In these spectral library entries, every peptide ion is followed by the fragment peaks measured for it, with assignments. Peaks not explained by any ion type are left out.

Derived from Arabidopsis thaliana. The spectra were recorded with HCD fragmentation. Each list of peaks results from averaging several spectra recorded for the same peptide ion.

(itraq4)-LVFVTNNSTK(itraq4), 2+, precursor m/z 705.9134
1054.561,"0.048" <y8>
907.495,"0.055" <y7>
808.428,"0.157" <y6>
791.400,"0.044" <y6-NH3>
690.355,"0.042" <y5-NH3>
603.400,"0.038" <b4>
593.338,"0.104" <y4>
576.310,"0.049" <y4-NH3>
504.330,"0.296" <b3>
479.294,"0.167" <y3>
476.336,"0.196" <a3>
461.286,"0.023" <y3-H2O>
392.262,"0.264" <y2>
374.252,"0.029" <y2-H2O>
357.262,"0.411" <b2>
329.267,"0.058" <a2>
291.215,"0.429" <y1>
258.193,"0.654" <b1>
247.143,"0.051" <internal-VF>
230.198,"0.260" <a1>
219.149,"0.078" <internal-VF-CO>
216.097,"0.043" <internal-TN>
145.109,"1.000" <tag ion>
Confidence: 99%

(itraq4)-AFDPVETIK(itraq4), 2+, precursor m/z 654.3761
830.510,"0.210" <y6>
634.389,"0.124" <y4>
616.379,"0.100" <y4-H2O>
505.347,"0.213" <y3>
478.242,"0.865" <b3>
427.219,"0.099" <internal-PVET>
404.299,"0.305" <y2>
363.215,"0.174" <b2>
335.220,"0.080" <a2>
326.171,"0.158" <internal-PVE>
312.156,"0.053" <internal-DPV>
291.215,"1.000" <y1>
216.146,"0.467" <b1>
213.087,"0.057" <internal-DP>
197.128,"0.185" <internal-PV>
188.151,"0.314" <a1>
169.133,"0.231" <internal-PV-CO>
145.109,"0.609" <tag ion>
Confidence: 99%

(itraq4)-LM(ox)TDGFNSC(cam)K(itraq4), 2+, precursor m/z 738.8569
1072.486,"0.069" <y8>
971.433,"0.084" <y7>
954.417,"0.043" <y7-NH3>
875.432,"0.034" <b7-CH4SO>
856.406,"0.330" <y6>
839.379,"0.071" <y6-NH3>
799.387,"0.075" <y5>
652.318,"0.158" <y4>
635.293,"0.099" <y4-NH3>
614.323,"0.048" <b5-CH4SO>
557.304,"0.259" <b4-CH4SO>
538.276,"0.288" <y3>
520.269,"0.041" <y3-H2O>
451.246,"0.321" <y2>
405.225,"0.050" <b2>
291.214,"0.539" <y1>
258.193,"0.249" <b1>
230.198,"0.232" <a1>
145.109,"1.000" <tag ion>
Confidence: 99%

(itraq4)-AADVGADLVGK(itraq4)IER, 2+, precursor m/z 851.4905
1300.745,"0.047" <y11>
1201.680,"0.105" <y10>
1144.658,"0.019" <y9>
1073.610,"0.022" <y8>
958.598,"0.143" <y7>
845.512,"0.035" <y6>
746.446,"0.075" <y5>
744.346,"0.062" <b7>
689.427,"0.014" <y4>
572.343,"0.025" <internal-GK(itraq4)IE>
558.287,"0.078" <b5>
542.370,"0.036" <internal-LVGK(itraq4)>
501.268,"0.061" <b4>
479.804,"0.027" <y7²⁺>
473.277,"0.028" <a4>
429.285,"0.020" <internal-VGK(itraq4)>
417.236,"0.030" <y3>
402.202,"1.000" <b3>
330.219,"0.077" <internal-GK(itraq4)>
304.155,"0.017" <y2>
287.177,"0.122" <b2>
259.182,"0.031" <a2>
216.141,"0.136" <b1>
188.146,"0.080" <a1>
175.115,"0.141" <y1>
158.089,"0.021" <y1-NH3>
145.105,"0.163" <tag ion>
Confidence: 99%

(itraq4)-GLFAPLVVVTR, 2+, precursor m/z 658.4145
1114.703,"0.088" <y10>
1001.612,"0.222" <y9>
854.545,"0.328" <y8>
783.506,"0.828" <y7>
743.456,"0.189" <b6>
686.456,"0.076" <y6>
630.370,"0.046" <b5>
533.320,"0.365" <b4>
505.329,"0.046" <a4>
474.304,"0.102" <y4>
462.284,"0.787" <b3>
457.278,"0.055" <y4-NH3>
434.289,"0.776" <a3>
409.280,"0.307" <internal-PLVV>
375.236,"0.101" <y3>
358.207,"0.052" <y3-NH3>
315.216,"1.000" <b2>
310.212,"0.576" <internal-PLV>
287.221,"0.642" <a2>
282.181,"0.069" <internal-APL>
276.167,"0.090" <y2>
259.140,"0.163" <y2-NH3>
213.159,"0.073" <internal-LV>
211.144,"0.495" <internal-PL>
202.134,"0.613" <b1>
199.144,"0.080" <internal-VV>
183.149,"0.278" <internal-PL-CO>
175.119,"0.499" <y1>
158.092,"0.116" <y1-NH3>
145.107,"0.056" <tag ion>
Confidence: 99%